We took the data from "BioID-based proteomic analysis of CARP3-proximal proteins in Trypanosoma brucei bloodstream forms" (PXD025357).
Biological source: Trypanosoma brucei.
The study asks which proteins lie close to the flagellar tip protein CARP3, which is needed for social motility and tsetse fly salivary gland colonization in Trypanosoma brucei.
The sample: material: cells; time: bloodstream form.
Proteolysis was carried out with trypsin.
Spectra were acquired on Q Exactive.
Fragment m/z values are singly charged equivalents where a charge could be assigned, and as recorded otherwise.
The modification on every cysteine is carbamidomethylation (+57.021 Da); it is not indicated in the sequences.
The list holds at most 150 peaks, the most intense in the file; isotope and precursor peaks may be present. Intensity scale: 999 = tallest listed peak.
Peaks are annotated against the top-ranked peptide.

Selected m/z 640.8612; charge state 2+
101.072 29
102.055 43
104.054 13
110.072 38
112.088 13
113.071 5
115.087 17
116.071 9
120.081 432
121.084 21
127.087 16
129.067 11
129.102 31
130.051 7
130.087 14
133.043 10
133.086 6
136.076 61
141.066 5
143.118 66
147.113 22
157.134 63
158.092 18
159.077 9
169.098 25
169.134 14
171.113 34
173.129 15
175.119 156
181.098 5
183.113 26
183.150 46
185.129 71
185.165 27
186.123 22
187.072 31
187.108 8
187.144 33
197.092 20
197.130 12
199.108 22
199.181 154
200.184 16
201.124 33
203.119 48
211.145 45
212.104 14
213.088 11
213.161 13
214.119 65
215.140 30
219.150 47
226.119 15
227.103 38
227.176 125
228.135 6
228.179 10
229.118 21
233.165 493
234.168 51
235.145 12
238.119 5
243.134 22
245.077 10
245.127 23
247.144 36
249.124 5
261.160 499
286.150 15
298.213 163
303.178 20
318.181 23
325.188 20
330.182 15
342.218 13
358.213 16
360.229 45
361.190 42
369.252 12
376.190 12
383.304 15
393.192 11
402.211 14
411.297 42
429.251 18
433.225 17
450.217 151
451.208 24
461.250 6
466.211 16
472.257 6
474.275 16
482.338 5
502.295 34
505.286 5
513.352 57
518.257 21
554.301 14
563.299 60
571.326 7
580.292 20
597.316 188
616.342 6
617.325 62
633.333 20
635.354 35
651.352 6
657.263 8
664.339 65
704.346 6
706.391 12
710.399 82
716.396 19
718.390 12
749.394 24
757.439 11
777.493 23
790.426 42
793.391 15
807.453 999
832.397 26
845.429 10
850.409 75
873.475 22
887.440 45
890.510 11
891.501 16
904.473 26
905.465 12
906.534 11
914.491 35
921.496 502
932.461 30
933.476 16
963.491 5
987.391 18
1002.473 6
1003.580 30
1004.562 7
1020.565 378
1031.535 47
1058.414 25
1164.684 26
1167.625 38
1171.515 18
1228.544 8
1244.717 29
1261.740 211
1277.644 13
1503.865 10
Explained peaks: immonium Q = 101.072; immonium R-NH3 = 112.088; immonium F = 120.081; immonium F M+1 = 121.084; y1-NH3 = 158.092; y1 = 175.119; int PL-CO = 183.150; int VN-CO = 186.123; int PL = 211.145; int NP = 212.104; int VN = 214.119; int FV-CO = 219.150; a2 = 233.165; a2 M+1 = 234.168; int FV = 247.144; b2 = 261.160; y2-NH3 = 286.150; y2 = 303.178; int NPL = 325.188; b3-H2O = 342.218; int PLF = 358.213; b3 = 360.229; int FVN = 361.190; y3-NH3 = 433.225; y7(2+) = 461.250; int NPLF = 472.257; b4 = 474.275; int PLFF = 505.286; b5-NH3 = 554.301; b5 = 571.326; y4-NH3 = 580.292; y4 = 597.316; y5 = 710.399; y6-NH3 = 790.426; y6 = 807.453; y7-NH3 = 904.473; y7 = 921.496; y8 = 1020.565; y9 = 1167.625
Rank 1: LFVNPLFFQR
Estimated confidence: 0.99
Also possible: none close
Modified residues: none | Molecular formula: C64H93N15O13 | Theoretical neutral mass: 1279.7077 Da | Matched intensity: 59% | Source protein: ATP-dependent DEAD/H RNA helicase, putative (Tb03.48O8.220, Q582X2) | Position in protein: 1744-1753 | Neutral mass: 1279.708 Da | Order not fixed by the main ion series: none